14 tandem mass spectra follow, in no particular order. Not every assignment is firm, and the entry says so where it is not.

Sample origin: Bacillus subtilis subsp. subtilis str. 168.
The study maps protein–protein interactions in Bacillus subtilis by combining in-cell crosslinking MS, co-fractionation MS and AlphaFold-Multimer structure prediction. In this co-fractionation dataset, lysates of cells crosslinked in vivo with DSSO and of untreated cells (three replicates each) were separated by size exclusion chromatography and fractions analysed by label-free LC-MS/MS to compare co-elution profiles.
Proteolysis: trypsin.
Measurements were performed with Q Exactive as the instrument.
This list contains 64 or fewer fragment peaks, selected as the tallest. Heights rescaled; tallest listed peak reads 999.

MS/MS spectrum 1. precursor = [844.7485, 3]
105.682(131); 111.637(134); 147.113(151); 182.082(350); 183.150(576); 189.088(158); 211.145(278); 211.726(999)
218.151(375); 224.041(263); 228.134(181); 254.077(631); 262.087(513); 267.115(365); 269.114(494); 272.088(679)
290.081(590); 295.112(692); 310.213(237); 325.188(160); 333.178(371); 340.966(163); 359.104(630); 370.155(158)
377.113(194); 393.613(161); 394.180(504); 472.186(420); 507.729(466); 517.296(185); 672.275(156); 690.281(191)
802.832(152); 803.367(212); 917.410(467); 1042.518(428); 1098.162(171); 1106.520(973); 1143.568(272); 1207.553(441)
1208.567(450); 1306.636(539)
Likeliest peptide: DC[+71.0371]SIAEINPLVVTGDGNVM[+15.9949]ALDAK
Estimated probability: 0.90
Also possible: n/a
Fragment ions: 147.11 [y1] | 183.15 [int PL-CO] | 211.15 [int PL] | 218.15 [y2] | 228.13 [int IN] | 262.09 [a2] | 290.08 [b2] | 310.21 [int PLV] | 325.19 [int INP] | 333.18 [y3] | 359.10 [b3-H2O] | 377.11 [b3] | 472.19 [b4-H2O] | 517.30 [y5] | 672.28 [b6-H2O] | 690.28 [b6] | 803.37 [b7] | 917.41 [b8] | 1042.52 [y11-CH4SO] | 1106.52 [y11] | 1143.57 [y12-CH4SO] | 1207.55 [y12] | 1306.64 [y13]

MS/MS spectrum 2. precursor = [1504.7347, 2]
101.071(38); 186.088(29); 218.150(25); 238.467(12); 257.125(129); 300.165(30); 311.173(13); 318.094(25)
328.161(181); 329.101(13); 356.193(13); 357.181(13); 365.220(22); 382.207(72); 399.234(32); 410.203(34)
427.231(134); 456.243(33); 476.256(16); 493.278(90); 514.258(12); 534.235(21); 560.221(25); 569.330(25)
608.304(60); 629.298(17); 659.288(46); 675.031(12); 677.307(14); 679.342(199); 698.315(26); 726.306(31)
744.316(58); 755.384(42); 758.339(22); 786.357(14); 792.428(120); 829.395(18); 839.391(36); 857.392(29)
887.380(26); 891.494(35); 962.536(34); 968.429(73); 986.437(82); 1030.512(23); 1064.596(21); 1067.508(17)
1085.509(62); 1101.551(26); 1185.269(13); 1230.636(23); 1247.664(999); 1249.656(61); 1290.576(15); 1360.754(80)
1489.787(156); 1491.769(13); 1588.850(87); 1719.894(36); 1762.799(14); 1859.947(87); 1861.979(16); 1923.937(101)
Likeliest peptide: AGQAVSDDIEVGM[+15.9949]MVEIPSTAVIADQFAK
Estimated probability: 0.90
Also possible: AGQAVSDDIEVGMM[+15.9949]VEIPSTAVIADQFAK (0.10)
These differ only in where the modification sits.
Fragment ions for the first candidate: 101.07 [a2] | 186.09 [int GQ] | 218.15 [y2] | 257.13 [b3] | 300.17 [a4] | 318.09 [int SDD] | 328.16 [b4] | 356.19 [int GQAV] | 365.22 [y3] | 399.23 [a5] | 410.20 [b5-NH3] | 427.23 [b5] | 456.24 [int PSTAV] | 476.26 [y4-NH3] | 493.28 [y4] | 514.26 [b6] | 569.33 [int PSTAVI] | 608.30 [y5] | 629.30 [b7] | 679.34 [y6] | 726.31 [b8-H2O] | 744.32 [b8] | 792.43 [y7] | 839.39 [b9-H2O] | 857.39 [b9] | 891.49 [y8] | 962.54 [y9] | 968.43 [b10-H2O] | 986.44 [b10] | 1067.51 [b11-H2O] | 1085.51 [b11] | 1230.64 [y12-NH3] | 1247.66 [y12] | 1360.75 [y13] | 1489.79 [y14] | 1588.85 [y15] | 1719.89 [y16] | 1859.95 [y18-CH4SO] | 1923.94 [y18]

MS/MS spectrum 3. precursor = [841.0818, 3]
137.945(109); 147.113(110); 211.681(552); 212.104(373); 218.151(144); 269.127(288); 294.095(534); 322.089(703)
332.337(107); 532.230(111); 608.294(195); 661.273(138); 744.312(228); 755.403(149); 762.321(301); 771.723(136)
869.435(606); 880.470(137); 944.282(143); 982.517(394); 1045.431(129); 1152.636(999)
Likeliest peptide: M[+15.9949]C[+71.0371]PIETPEGPNIGLINSLSSYAK
Estimated probability: 0.90
Also possible: n/a
Fragment ions: 147.11 [y1] | 212.10 [int PN] | 218.15 [y2] | 269.13 [int GPN] | 294.10 [a2] | 322.09 [b2] | 532.23 [b4] | 661.27 [b5] | 744.31 [b6-H2O] | 755.40 [y7] | 762.32 [b6] | 869.44 [y8] | 880.47 [y17++] | 982.52 [y9] | 1045.43 [b9] | 1152.64 [y11]

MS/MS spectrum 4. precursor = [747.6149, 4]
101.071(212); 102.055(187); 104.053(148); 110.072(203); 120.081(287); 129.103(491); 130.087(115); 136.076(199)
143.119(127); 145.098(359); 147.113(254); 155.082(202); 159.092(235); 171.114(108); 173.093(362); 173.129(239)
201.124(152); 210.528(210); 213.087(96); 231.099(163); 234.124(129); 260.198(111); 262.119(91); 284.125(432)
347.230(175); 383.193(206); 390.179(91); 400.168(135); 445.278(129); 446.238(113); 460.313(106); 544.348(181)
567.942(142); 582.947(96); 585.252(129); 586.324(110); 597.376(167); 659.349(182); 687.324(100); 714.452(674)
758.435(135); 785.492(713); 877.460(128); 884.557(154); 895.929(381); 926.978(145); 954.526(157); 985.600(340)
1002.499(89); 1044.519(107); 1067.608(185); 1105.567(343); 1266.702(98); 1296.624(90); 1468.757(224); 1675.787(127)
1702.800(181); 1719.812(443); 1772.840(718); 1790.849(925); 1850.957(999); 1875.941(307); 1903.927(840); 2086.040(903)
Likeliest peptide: TASASC[+71.0371]LMTEAPGEVSDAQLDELHLSIK
Estimated probability: 0.90
Also possible: n/a
Fragment ions: 101.07 [immonium Q] | 102.06 [immonium E] | 104.05 [immonium M] | 110.07 [immonium H] | 129.10 [y1-H2O] | 130.09 [y1-NH3] | 145.10 [a2] | 147.11 [y1] | 155.08 [b2-H2O] | 173.09 [b2] | 260.20 [y2] | 284.13 [int PGE] | 347.23 [y3] | 383.19 [int PGEV] | 460.31 [y4] | 585.25 [int PGEVSD] | 597.38 [y5] | 687.32 [b7-H2O] | 877.46 [y16++] | 954.53 [y8] | 1067.61 [y9] | 1266.70 [y11] | 1468.76 [y13] | 1850.96 [y17]

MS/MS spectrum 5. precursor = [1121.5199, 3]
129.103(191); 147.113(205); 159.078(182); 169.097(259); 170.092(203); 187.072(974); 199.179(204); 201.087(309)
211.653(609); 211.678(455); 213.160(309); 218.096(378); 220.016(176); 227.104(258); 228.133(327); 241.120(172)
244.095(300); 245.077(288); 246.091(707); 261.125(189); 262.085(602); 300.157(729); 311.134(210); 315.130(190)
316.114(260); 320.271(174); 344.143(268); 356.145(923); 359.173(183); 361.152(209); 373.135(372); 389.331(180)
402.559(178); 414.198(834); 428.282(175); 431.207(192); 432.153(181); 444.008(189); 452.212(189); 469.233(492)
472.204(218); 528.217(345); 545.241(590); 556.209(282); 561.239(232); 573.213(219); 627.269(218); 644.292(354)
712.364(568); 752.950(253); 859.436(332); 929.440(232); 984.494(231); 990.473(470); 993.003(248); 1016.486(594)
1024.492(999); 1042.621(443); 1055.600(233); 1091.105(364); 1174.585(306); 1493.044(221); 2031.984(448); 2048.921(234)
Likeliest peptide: DAINM[+15.9949]VEAGADEVPEEIM[+15.9949]LEAIMFGHEEIK
Estimated probability: 0.85
Also possible: n/a
Fragment ions: 129.10 [y1-H2O] | 147.11 [y1] | 159.08 [a2] | 187.07 [b2] | 244.10 [int GAD] | 300.16 [b3] | 315.13 [int AGAD] | 316.11 [int ADE] | 344.14 [int DEV] | 356.15 [int PEE] | 361.15 [int NM[+15.9949]V] | 373.14 [int GADE] | 414.20 [b4] | 469.23 [int PEEI] | 561.24 [b5] | 712.36 [y6] | 859.44 [y7] | 984.49 [y17-CH4SO++] | 990.47 [y8] | 1016.49 [y17++] | 1174.59 [y10] | 2031.98 [y17]

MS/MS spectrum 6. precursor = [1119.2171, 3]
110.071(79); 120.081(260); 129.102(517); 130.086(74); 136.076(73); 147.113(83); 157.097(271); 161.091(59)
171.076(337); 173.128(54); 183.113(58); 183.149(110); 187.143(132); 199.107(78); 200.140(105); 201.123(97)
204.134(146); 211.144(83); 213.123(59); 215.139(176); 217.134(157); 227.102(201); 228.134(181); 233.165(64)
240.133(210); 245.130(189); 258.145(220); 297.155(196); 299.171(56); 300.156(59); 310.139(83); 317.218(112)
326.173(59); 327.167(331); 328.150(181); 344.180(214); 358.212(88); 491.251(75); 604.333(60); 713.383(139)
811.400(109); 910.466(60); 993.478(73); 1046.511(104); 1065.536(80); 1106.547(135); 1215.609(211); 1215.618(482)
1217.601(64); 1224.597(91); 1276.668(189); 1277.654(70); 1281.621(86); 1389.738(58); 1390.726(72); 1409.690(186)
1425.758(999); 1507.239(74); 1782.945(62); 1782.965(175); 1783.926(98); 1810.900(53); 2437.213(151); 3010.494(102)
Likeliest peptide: GVTSPETTFSTC[+71.0371]FGSPFLPLPAHVYAEMLGK
Estimated probability: 0.90
Also possible: n/a
Fragment ions: 110.07 [immonium H] | 120.08 [immonium F] | 129.10 [a2] | 130.09 [y1-NH3] | 136.08 [immonium Y] | 147.11 [y1] | 157.10 [b2] | 173.13 [int VT-CO] | 183.11 [int VT-H2O] | 183.15 [int LP-CO] | 199.11 [int PE-CO] | 201.12 [int VT] | 204.13 [y2] | 211.14 [int LP] | 217.13 [int PF-CO] | 227.10 [int PE] | 240.13 [b3-H2O] | 245.13 [int PF] | 258.15 [b3] | 310.14 [int PET-H2O] | 317.22 [y3] | 327.17 [b4-H2O] | 328.15 [int PET] | 358.21 [int PFL] | 713.38 [y13++] | 811.40 [y7] | 910.47 [y8] | 1215.62 [y11] | 1425.76 [y13] | 1782.97 [y16]

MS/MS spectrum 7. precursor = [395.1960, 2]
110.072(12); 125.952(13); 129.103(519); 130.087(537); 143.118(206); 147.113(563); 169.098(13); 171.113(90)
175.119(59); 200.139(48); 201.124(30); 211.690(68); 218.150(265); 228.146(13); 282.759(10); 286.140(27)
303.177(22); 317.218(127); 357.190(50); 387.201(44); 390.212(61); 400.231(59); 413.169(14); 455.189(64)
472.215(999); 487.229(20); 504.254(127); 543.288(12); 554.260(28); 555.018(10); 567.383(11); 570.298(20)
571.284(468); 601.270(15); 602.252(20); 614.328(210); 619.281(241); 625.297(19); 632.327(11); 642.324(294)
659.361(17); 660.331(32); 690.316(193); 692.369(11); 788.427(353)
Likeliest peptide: VADNSGAR
Estimated probability: 0.95
Also possible: n/a
Fragment ions: 143.12 [a2] | 171.11 [b2] | 175.12 [y1] | 228.15 [y2-H2O] | 286.14 [b3] | 303.18 [y3] | 390.21 [y4] | 487.23 [y5-NH3] | 504.25 [y5] | 601.27 [y6-H2O] | 602.25 [y6-NH3] | 619.28 [y6] | 690.32 [y7]

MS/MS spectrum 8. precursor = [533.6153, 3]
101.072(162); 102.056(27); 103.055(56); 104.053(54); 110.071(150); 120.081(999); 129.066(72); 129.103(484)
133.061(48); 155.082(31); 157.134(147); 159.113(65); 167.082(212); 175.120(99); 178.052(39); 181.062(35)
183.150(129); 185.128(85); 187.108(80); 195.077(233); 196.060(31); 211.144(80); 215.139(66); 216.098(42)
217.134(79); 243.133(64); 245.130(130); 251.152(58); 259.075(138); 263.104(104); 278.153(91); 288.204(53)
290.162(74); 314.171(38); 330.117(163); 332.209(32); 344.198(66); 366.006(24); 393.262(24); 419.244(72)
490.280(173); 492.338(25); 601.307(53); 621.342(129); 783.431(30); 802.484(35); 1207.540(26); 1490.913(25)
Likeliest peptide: no reliable match

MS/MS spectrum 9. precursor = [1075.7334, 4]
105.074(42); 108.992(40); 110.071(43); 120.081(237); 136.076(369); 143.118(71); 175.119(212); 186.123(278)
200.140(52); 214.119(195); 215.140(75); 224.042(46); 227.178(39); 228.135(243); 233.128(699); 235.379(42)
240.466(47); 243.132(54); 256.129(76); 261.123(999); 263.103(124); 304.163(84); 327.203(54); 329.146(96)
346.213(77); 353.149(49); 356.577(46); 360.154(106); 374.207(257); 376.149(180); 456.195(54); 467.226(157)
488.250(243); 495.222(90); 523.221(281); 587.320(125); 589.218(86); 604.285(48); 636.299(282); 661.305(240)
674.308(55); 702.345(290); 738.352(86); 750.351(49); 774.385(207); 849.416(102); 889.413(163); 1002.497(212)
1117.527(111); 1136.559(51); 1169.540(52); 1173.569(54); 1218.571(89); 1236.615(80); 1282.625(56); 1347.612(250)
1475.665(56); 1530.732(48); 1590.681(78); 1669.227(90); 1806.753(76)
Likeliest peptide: FDPYINVDPGTMSPYQHGEVFVTDDGAETDLDLGHYER
Estimated probability: 0.99
Also possible: n/a
Fragment ions: 110.07 [immonium H] | 120.08 [immonium F] | 136.08 [immonium Y] | 175.12 [y1] | 186.12 [int NV-CO] | 200.14 [int IN-CO] | 214.12 [int NV] | 228.14 [int IN] | 233.13 [int PY-CO] | 256.13 [int PGT] | 261.12 [int PY] | 263.10 [b2] | 304.16 [y2] | 327.20 [int INV] | 329.15 [int NVD] | 346.21 [int VFV] | 360.15 [b3] | 374.21 [int PYI] | 376.15 [int DPY] | 467.23 [y3] | 488.25 [int PYIN] | 495.22 [a4] | 523.22 [b4] | 587.32 [int PYINV] | 604.29 [y4] | 636.30 [b5] | 661.31 [y5] | 674.31 [y11++] | 702.35 [int PYINVD] | 738.35 [y13++] | 750.35 [b6] | 774.39 [y6] | 849.42 [b7] | 889.41 [y7] | 1002.50 [y8] | 1117.53 [y9] | 1169.54 [y21++] | 1218.57 [y10] | 1347.61 [y11] | 1475.67 [y13] | 1590.68 [y14] | 1806.75 [y16]

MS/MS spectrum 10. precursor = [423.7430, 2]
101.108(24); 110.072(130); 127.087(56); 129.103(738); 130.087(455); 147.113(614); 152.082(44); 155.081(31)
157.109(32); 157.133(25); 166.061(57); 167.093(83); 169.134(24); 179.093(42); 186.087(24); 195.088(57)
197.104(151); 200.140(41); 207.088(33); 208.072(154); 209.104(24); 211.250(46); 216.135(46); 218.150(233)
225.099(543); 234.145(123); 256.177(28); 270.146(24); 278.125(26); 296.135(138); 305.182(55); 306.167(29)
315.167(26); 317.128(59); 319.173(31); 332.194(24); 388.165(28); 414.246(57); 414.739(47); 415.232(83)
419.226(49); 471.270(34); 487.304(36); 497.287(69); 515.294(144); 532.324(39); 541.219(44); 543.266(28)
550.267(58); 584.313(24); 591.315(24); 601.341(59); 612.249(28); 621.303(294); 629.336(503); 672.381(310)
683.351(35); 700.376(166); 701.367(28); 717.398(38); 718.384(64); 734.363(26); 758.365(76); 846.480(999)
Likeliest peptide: RVTGTNAK
Estimated probability: 0.75
Also possible: n/a
Fragment ions: 101.11 [immonium K] | 129.10 [y1-H2O] | 130.09 [y1-NH3] | 147.11 [y1] | 200.14 [y2-H2O] | 218.15 [y2] | 256.18 [b2] | 306.17 [b6-H2O++] | 332.19 [y3] | 414.25 [b4] | 414.74 [parent-H2O++] | 415.23 [parent-NH3++] | 497.29 [b5-H2O] | 515.29 [b5] | 591.32 [y6] | 601.34 [a6] | 629.34 [b6] | 672.38 [a7] | 683.35 [b7-NH3] | 700.38 [b7] | 846.48 [parent]

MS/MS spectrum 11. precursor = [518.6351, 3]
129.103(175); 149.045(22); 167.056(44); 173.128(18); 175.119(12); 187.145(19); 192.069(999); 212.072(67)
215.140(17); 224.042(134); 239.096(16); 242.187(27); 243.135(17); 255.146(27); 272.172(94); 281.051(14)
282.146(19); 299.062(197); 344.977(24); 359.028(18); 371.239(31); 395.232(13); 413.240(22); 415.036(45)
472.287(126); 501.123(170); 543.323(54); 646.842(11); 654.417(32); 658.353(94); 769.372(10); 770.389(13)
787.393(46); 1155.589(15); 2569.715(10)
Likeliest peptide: LKPTTILEDATVPR
Estimated probability: 0.99
Also possible: n/a
Fragment ions: 175.12 [y1] | 242.19 [b2] | 255.15 [y2-NH3] | 272.17 [y2] | 371.24 [y3] | 413.24 [int PTTI] | 472.29 [y4] | 543.32 [y5] | 654.42 [b6] | 658.35 [y6] | 787.39 [y7]

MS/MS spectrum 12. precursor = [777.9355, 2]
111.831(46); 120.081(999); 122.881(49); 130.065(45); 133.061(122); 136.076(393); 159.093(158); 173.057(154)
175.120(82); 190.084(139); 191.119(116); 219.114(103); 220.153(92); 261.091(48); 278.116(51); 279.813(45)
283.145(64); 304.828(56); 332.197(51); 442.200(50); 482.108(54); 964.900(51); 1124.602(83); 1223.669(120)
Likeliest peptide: AFLEELLNIHSLR
Estimated probability: 0.30
Also possible: n/a
Fragment ions: 120.08 [immonium F] | 175.12 [y1] | 191.12 [a2] | 219.11 [b2] | 332.20 [b3] | 1223.67 [y10]

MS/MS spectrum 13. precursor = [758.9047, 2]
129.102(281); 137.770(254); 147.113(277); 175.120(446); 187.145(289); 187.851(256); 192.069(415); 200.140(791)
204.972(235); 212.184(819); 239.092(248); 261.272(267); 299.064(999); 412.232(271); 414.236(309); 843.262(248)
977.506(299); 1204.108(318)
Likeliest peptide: unassigned

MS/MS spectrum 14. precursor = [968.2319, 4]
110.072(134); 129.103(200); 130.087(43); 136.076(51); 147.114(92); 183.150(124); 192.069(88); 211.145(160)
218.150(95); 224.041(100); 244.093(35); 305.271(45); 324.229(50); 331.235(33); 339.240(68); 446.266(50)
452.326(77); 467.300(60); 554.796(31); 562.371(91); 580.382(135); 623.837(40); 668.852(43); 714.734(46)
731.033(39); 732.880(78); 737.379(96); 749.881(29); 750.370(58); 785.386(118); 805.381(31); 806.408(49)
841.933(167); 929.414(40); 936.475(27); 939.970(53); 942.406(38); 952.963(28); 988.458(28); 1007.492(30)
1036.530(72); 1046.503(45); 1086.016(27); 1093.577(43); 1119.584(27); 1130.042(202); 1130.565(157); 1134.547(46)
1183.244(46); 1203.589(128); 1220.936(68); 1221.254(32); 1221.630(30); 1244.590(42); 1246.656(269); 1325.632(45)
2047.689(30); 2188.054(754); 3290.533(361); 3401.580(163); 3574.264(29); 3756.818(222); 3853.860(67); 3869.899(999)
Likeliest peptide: IPLKQPDWDKDQFAPSVYDENHPIGEIYQDIAK
Estimated probability: 0.99
Also possible: n/a
Fragment ions: 110.07 [immonium H] | 129.10 [y1-H2O] | 130.09 [y1-NH3] | 136.08 [immonium Y] | 147.11 [y1] | 183.15 [a2] | 211.15 [b2] | 218.15 [y2] | 244.09 [int DQ] | 324.23 [b3] | 331.24 [y3] | 339.24 [int PLK] | 446.27 [y4] | 452.33 [b4] | 467.30 [int PLKQ] | 562.37 [b5-H2O] | 580.38 [b5] | 623.84 [y11++] | 668.85 [b11++] | 732.88 [b12++] | 737.38 [y6] | 806.41 [b13++] | 841.93 [b14++] | 952.96 [y16++] | 1007.49 [b26+++] | 1036.53 [y9] | 1086.02 [y19-NH3++] | 1093.58 [b9] | 1130.04 [y20++] | 1203.59 [y21++] | 1246.66 [y11] | 2188.05 [y19] | 3290.53 [y28] | 3401.58 [y29-NH3] | 3756.82 [y32] | 3869.90 [parent]